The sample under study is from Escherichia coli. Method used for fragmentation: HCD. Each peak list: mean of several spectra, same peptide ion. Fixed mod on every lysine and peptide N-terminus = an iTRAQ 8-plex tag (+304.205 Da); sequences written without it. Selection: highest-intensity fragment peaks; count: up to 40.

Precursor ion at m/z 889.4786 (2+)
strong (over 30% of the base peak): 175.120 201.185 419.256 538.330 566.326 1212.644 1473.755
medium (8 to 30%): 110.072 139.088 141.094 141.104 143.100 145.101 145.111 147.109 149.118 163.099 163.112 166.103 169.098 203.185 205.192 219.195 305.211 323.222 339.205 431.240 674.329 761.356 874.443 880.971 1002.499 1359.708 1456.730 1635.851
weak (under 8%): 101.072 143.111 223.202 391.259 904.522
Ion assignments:
ion	m/z
y1	175.12
y3	431.24
y6	674.33
y7	761.36
y8	874.44
y9	1002.50
y11	1212.64
y12	1359.71
b1	419.26
b2	566.33
b5	904.52
a1	391.26
a2	538.33
p-NH3^2	880.97
int PIQ	339.21
immonium Q	101.07
intact tag	305.21
Peptide call: NFPIQLSGGEQQR
Match confidence: 99%
Mods: only the fixed ones | Formula: C70[13C]7H124N23[15N]O24 | Monoisotopic mass: 1776.9426 Da | Protein's organism: Escherichia coli | Order not fixed by the main ion series: P3-I4, G8-E10